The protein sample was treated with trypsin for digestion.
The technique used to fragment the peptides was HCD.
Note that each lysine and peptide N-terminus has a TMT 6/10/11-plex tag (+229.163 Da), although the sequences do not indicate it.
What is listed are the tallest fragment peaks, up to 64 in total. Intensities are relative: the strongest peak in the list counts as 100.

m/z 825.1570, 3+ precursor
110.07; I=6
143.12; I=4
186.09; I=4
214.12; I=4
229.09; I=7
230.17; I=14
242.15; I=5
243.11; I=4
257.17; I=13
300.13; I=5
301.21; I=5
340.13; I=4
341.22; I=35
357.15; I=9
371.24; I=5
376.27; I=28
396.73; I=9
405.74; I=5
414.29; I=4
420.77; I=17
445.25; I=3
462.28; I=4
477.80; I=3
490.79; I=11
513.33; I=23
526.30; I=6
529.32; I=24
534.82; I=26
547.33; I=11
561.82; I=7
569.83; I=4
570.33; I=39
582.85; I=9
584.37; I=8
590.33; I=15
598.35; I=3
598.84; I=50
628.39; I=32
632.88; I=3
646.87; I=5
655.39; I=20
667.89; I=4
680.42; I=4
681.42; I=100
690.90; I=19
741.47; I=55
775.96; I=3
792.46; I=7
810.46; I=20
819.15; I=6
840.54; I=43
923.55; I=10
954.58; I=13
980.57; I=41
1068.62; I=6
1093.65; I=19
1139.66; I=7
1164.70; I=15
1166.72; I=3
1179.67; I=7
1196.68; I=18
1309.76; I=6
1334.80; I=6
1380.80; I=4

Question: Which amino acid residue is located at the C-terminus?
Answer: Lysine, K.

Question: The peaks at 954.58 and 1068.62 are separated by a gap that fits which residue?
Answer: With a residue mass of 114.04, asparagine (N) matches the gap of 114.04.

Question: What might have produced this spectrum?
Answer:
1. AIDVLVNNAGLALGLEPAHK - 90%

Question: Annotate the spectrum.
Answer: 681.42 y_4, 741.47 b_5, 840.54 b_6, 980.57 y_7, 341.22 y_4++, 628.39 b_4, 376.27 y_1, 529.32 b_3, 513.33 y_2, 810.46 y_5, 1093.65 y_8, 1196.68 b_10, 1164.70 y_9, 230.17 whole tag, 257.17 y_2++, 954.58 b_7, 490.79 y_7++, 547.33 y_8++, 923.55 y_6, 357.15 NNAG internal, 396.73 y_5-H2O++, 582.85 y_9++, 584.37 y_3, 229.09 NN internal, 1139.66 b_9, 792.46 y_5-H2O, 819.15 precursor-H2O+++, 110.07 immonium H, 1068.62 b_8, 1309.76 b_11, 1334.80 y_11, 242.15 AGL internal, 301.21 b_1, 405.74 y_5++, 1380.80 b_12, 243.11 NAG internal, 462.28 y_6++, 214.12 VN internal, 186.09 NA internal, 414.29 b_2